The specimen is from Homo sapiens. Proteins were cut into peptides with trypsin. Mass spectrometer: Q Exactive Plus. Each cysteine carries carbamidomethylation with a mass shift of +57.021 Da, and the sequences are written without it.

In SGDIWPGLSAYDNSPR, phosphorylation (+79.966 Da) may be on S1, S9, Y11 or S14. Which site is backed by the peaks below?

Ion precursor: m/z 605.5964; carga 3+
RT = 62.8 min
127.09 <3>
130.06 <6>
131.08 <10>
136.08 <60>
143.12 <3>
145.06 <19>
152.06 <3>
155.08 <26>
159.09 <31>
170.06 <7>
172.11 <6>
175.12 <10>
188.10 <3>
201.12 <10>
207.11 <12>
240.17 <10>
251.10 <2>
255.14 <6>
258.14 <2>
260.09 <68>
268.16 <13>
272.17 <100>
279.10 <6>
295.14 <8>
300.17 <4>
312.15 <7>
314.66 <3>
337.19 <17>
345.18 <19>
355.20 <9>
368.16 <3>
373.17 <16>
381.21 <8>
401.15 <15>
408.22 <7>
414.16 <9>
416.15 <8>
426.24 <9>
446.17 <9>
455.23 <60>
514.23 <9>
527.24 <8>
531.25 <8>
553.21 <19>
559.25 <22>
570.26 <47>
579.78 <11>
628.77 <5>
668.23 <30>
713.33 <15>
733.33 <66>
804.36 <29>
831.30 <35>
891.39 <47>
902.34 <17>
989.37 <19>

S14 accounts for y4 at 553.21 and y5 at 668.23, which Y11 cannot do. Judged by y4 at 553.21, y5 at 668.23 and y6 at 831.30, the fit is to S14 and not to S9. On the basis of b3 at 260.09, y5 at 668.23 and y6 at 831.30, the site that fits is S14, not S1. Modified at S14: SGDIWPGLSAYDNS(ph)PR.

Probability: 0.99
Matched peaks:
175.12,y1 +R
272.17,y2 +P
553.21,y4 +NS(ph)
668.23,y5 +D
831.30,y6 +Y
416.15,y6 2+
902.34,y7 +A
989.37,y8 +S
628.77,y11 2+ +PGL
145.06,b2 +SG
260.09,b3 +D
373.17,b4 +I
559.25,b5 +W
713.33,b7 +PG
255.14,y2-NH3
455.23,y4-H3PO4
570.26,y5-H3PO4
733.33,y6-H3PO4
804.36,y7-H3PO4
891.39,y8-H3PO4
531.25,y10-H3PO4 2+
579.78,y11-H3PO4 2+
345.18,a4
127.09,int. PG-CO
155.08,int. PG
201.12,int. LS
251.10,int. YD-CO
258.14,int. GLS
268.16,int. PGL
279.10,int. YD
300.17,int. IW
355.20,int. PGLS
136.08,imm Y
159.09,imm W